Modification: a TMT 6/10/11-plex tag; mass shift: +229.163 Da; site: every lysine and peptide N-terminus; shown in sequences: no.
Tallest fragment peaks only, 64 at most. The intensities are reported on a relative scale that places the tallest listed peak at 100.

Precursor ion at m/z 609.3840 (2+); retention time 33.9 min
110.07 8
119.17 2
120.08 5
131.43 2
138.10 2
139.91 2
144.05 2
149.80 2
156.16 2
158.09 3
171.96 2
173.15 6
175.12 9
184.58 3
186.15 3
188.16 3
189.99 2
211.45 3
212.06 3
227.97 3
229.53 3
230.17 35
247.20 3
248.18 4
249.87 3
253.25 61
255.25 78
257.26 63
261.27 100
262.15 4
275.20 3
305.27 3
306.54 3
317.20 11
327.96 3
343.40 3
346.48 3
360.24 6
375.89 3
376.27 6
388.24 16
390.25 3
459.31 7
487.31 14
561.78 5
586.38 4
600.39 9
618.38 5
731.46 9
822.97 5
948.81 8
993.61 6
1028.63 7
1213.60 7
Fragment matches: 376.27 y1 +K, 618.38 y3 +QN, 731.46 y4 +L, 317.20 b1 +S, 388.24 b2 +A, 487.31 b3 +V, 600.39 b4 +L, 360.24 a2, 459.31 a3, 230.17 intact tag
Peptide: SAVLQNK
Reliability: 0.90
Mods: only the fixed ones
Formula: C48[13C]8H98N12[15N]2O15
Theoretical neutral mass: 1216.7545 Da
Error: -0.9 ppm
Share of listed intensity explained: 21%
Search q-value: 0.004

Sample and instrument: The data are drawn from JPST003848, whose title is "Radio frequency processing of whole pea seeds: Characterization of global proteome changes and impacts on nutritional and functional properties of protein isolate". organism=Lathyrus oleraceus subsp. oleraceus. Experimental condition: material: seed protein isolate. enzyme=trypsin. Acquisition instrument: Q Exactive.